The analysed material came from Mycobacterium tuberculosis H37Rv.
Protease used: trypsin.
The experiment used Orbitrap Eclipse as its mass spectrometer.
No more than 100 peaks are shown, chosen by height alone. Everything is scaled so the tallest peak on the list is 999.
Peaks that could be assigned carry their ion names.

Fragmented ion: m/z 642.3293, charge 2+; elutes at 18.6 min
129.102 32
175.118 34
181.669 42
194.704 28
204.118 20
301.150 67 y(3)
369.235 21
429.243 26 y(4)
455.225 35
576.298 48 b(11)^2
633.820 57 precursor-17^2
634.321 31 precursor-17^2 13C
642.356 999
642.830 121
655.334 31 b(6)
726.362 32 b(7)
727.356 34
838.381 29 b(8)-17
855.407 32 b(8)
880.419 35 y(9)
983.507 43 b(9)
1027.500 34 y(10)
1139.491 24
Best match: KQFGGHAEKPAN
Estimated confidence: 0.99
Next best: none found
PTMs: none
Mass error: +1.7 ppm
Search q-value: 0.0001
Protein match: Probable 6-phosphogluconate dehydrogenase,decarboxylating Gnd2 (gnd2, O06574)
Position in protein: 329-340
Measured neutral mass: 1282.644 Da
Order not shown by the fragments: K1-Q2, G4-H6, P10-A11